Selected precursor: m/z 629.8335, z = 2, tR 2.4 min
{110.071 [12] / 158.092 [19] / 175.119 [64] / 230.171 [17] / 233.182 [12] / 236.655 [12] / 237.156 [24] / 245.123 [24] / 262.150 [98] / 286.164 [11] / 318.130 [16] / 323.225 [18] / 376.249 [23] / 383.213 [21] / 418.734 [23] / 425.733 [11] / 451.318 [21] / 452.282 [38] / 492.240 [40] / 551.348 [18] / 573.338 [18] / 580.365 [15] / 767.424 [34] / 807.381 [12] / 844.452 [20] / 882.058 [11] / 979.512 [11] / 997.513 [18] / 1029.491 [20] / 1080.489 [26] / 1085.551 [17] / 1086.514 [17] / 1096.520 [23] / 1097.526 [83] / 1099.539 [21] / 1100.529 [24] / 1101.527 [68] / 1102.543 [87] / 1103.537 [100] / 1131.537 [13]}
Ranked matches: {"[TMTpro]-FVSETESR": "confident, 98%"}
Molecular formula: C48[13C]7H88N12[15N]2O19
Monoisotopic mass: 1257.6526 Da
Mass error: -0.1 ppm
Intensity explained: 34%
Bonds covered: 5 of 7
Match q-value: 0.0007
Protein: Fibrinogen alpha chain (FGA, P02671)
Measured neutral mass: 1257.652 Da
Peptide ends: one end was not made by the enzyme
Stretches of unproven order: S3-E4, T5-E6
Marked peaks: 158.09 (y1-NH3), 175.12 (y1), 245.12 (y2-NH3), 262.15 (y2), 318.13 (internal SET), 452.28 (b1), 492.24 (y4), 551.35 (b2), 767.42 (b4), 807.38 (y7), 979.51 (b6-H2O), 997.51 (b6)

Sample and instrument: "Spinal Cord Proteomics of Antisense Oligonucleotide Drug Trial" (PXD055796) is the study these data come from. Derived from Homo sapiens. The sample: run type: fraction series; material: spinal cord tissue; extract: high-pH reversed-phase peptide fraction; fraction: 58. For digestion, trypsin was used. The instrument in this experiment was Orbitrap Astral; ions were fragmented by HCD.